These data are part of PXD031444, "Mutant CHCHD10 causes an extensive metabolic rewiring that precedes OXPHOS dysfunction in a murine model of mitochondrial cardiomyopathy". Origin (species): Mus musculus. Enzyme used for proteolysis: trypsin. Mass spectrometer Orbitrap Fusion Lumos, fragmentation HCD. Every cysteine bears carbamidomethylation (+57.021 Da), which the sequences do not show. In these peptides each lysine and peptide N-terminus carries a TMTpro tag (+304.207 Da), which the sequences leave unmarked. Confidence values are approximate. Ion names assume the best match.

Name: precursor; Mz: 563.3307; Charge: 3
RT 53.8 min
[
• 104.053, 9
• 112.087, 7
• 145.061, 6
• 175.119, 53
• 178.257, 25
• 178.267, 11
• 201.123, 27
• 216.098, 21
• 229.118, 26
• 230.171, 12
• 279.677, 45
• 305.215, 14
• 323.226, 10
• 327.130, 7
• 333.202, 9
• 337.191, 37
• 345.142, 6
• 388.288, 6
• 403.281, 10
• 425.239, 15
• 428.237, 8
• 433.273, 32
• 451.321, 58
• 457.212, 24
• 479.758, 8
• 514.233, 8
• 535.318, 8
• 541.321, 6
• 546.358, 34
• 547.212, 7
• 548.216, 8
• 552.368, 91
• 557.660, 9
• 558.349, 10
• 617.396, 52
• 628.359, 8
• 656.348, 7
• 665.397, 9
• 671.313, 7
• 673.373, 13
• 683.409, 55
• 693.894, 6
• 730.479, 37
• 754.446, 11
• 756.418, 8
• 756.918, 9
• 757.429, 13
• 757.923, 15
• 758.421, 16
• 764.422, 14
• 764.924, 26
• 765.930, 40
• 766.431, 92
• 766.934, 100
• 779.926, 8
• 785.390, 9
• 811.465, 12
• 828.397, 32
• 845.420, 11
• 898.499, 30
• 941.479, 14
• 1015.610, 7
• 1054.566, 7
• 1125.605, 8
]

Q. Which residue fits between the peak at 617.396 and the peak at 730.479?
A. The distance between the peaks is 113.083, which fits the residue mass of leucine or isoleucine (L/I), 113.084.

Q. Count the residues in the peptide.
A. Length: 12 residues.

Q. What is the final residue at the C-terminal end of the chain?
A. Arginine, written R.

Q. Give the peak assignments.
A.
* 175.119 = y1
* 617.396 = b3
* 279.677 = y4++
* 730.479 = b4
* 337.191 = y5++
* 546.358 = b2
* 433.273 = b1
* 828.397 = y7-NH3
* 305.215 = cleaved tag
* 941.479 = y8-NH3
* 673.373 = y5
* 845.420 = y7
* 558.349 = y4
* 557.660 = precursor-NH3+++
* 428.237 = y3-NH3
* 479.758 = y8++
* 1125.605 = y10-NH3
* 628.359 = y11++
* 656.348 = y5-NH3
* 112.087 = Imm-R-NH3
* 1054.566 = y9-NH3
* 1015.610 = b7
* 541.321 = y4-NH3

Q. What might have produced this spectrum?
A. QLALIGDDINRR, very strong, 99%

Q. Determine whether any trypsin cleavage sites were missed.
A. 1, C-terminal to R11.